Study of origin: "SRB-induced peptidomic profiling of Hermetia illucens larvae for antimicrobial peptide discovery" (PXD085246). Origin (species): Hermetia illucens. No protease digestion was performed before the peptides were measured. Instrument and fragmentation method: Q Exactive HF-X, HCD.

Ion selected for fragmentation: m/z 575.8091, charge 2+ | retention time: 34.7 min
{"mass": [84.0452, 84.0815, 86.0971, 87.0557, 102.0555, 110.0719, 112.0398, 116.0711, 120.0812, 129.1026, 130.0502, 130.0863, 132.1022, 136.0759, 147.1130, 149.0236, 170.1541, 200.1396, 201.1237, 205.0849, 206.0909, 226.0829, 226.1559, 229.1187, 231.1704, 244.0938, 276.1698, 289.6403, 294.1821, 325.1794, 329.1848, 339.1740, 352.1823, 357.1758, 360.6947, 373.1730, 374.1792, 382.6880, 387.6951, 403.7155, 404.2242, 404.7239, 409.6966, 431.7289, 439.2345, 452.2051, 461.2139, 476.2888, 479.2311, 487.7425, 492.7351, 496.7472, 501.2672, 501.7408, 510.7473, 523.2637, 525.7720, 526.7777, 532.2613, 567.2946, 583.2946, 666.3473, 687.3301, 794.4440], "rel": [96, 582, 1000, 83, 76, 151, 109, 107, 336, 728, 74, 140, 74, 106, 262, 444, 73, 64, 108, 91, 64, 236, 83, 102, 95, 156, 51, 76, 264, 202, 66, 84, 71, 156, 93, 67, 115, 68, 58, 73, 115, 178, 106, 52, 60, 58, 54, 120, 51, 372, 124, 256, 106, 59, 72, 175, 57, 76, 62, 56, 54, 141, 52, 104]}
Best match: [Acetyl]-SNLKSDAVFK
Estimated confidence: confident, 99%
Molecular formula: C51H83N13O17
Calculated monoisotopic mass: 1149.6030 Da
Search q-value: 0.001
Measured neutral mass: 1149.604 Da
Residues the ladder does not order: S5-D6, A7-V8
Peak labels:
84.0815: Imm-K-NH3
86.0971: Imm-L/I
87.0557: Imm-N
102.0555: a1+
120.0812: Imm-F
129.1026: y1-H2O+
130.0502: b1+
130.0863: y1-NH3+
147.1130: y1+
226.0829: b2-H2O+
244.0938: b2+
276.1698: y2-H2O+
294.1821: y2+
329.1848: a3+
357.1758: b3+
373.1730: internal SDAV
567.2946: parent-NH3++
666.3473: y6+
687.3301: b6+
794.4440: y7+